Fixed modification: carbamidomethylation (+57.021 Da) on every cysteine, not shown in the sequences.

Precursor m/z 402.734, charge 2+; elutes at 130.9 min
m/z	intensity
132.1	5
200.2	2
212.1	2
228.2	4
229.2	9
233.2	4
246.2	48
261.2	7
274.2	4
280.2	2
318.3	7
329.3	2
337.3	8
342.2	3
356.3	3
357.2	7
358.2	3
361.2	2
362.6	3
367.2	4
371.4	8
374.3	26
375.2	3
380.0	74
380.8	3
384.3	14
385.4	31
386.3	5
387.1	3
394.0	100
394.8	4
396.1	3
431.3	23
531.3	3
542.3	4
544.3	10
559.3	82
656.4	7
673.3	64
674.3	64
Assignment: LFGLQNL (probable); alternatively IFGIQNI (outside chance)
PTMs: none
Calculated mass: 803.4541 Da
Intensity explained: 63%
Bonds covered: 5 of 6
Observed mass: 803.453 Da
Order not fixed by the main ion series: L1-F2
Fragment ions, assuming the first: y1 132.1 | y2-H2O 228.2 | y2-NH3 229.2 | a2 233.2 | y2 246.2 | b2 261.2 | b3 318.3 | y3-H2O 356.3 | y3-NH3 357.2 | y3 374.3 | y3+i 375.2 | prec-H2O²⁺ 394.0 | b4 431.3 | b5-NH3 542.3 | y5 544.3 | b5 559.3 | b6-NH3 656.4 | b6 673.3

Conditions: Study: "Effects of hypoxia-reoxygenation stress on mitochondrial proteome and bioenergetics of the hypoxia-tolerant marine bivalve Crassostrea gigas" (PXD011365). Organism of origin: Magallana gigas. Experimental condition: material: gill mitochondria; extract: phosphoprotein-enriched mitochondrial proteins. The digest was prepared with trypsin. Fragmentation was carried out by CID. MS2 resolution: low (0.5 m/z tolerance).